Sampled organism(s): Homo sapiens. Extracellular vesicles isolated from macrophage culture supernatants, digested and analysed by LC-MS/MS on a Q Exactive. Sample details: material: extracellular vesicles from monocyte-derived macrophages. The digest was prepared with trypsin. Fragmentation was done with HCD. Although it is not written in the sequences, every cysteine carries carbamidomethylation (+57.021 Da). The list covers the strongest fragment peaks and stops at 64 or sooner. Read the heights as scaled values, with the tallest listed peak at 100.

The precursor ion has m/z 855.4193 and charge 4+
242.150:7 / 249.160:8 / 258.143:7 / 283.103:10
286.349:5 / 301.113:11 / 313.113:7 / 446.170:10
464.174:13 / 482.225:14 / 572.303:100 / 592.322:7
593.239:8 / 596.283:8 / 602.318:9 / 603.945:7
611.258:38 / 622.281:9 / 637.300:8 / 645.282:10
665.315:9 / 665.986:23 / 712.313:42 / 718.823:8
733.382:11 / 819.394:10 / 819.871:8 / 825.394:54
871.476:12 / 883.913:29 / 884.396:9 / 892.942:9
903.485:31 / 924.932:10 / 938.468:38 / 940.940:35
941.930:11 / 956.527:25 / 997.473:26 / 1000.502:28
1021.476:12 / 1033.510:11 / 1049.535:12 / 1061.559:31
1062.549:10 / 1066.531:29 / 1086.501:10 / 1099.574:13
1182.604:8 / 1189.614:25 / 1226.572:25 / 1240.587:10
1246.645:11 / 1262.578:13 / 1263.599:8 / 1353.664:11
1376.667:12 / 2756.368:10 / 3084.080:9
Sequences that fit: {"SSHAVELACRDPSQVENLASSLQLITECFR with an M+1 precursor": "very likely"}
Modified residues: only the fixed ones; Formula: C143H233N43O50S2; Share of listed intensity explained: 38%; Protein match: Ataxin-10 (ATXN10, Q9UBB4); Position in protein: 57-86
Peak annotations:
| m/z | ion |
|---|---|
| 482.225 | y3 |
| 593.239 | y4-H2O |
| 611.258 | y4 |
| 665.315 | b18+++ |
| 712.313 | y5 |
| 819.394 | b15++ |
| 825.394 | y6 |
| 883.913 | b16++ |
| 938.468 | y7 |
| 940.940 | b17++ |
| 997.473 | b18++ |
| 1066.531 | y8 |
| 1226.572 | b11 |
| 1240.587 | b23++ |
| 1353.664 | y11 |